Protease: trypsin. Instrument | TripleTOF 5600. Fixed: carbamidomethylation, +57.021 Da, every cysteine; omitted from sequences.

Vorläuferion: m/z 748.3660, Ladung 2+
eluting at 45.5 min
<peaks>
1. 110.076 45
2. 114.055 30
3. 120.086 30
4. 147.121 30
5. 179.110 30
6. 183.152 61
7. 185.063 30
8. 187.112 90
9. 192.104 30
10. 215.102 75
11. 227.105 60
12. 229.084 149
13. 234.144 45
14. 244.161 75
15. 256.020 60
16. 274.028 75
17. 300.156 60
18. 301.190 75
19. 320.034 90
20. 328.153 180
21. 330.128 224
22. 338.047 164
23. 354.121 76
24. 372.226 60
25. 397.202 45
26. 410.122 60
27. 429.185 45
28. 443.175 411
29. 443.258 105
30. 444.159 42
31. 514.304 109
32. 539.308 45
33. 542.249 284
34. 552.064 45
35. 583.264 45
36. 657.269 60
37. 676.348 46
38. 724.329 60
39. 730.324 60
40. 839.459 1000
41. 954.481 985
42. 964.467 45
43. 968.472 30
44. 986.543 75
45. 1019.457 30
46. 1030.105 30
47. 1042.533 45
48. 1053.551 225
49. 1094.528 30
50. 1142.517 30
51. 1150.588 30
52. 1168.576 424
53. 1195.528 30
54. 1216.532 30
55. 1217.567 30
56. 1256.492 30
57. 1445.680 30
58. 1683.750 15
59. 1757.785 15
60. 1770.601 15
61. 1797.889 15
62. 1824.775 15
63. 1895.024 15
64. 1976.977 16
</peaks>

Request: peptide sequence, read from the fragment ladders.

Precursor at m/z 748.3660 and 2+, hence neutral mass 1494.717 Da.

y ladder (C-terminus first), start = water + proton (19.018):
y2 244.161: +225.143 = a gap (could be K + P, in either order)
y3 301.190: +57.029 = G
y4 372.226: +71.036 = A
y5 443.258: +71.032 = A
y6 514.304: +71.046 = A
y? 839.459: +325.155 = a gap, not read here
y? 954.481: +115.022 = D
y? 1053.551: +99.070 = V
y? 1168.576: +115.025 = D
Subtract the last y ion from the whole peptide (MH+): 327.15 = a gap, not read here

b series, read from the N-terminus, beginning at a proton (1.007):
b1 114.055: +113.048 = A with the terminal +42.01
b2 229.084: +115.029 = D
b3 328.153: +99.069 = V
b4 443.175: +115.022 = D
b5 542.249: +99.074 = V
b6 657.269: +115.020 = D
b? 1195.528: +538.259 = a gap, not read here
What remains between the final b ion and the whole peptide (MH+, less water)? 282.19 = a gap, not read here

Sequence with mass gaps: (ac)-ADVDVD{325.155}AAAG{225.143}.

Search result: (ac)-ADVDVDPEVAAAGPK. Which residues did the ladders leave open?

The gap of 325.155 is PEV, calculated 325.164.
The gap of 225.143 is PK, calculated 225.148.
Total: 1494.720 Da calculated, 1494.717 Da from the precursor.

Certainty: near certain
Annotation:
114.055 → b1
215.102 → internal DV
229.084 → b2
244.161 → y2
300.156 → a3
301.190 → y3
328.153 → b3
330.128 → internal DVD
372.226 → y4
443.175 → b4
443.258 → y5
514.304 → y6
542.249 → b5
657.269 → b6
839.459 → y9
954.481 → y10
1053.551 → y11
1150.588 → y12-18
1168.576 → y12
1195.528 → b12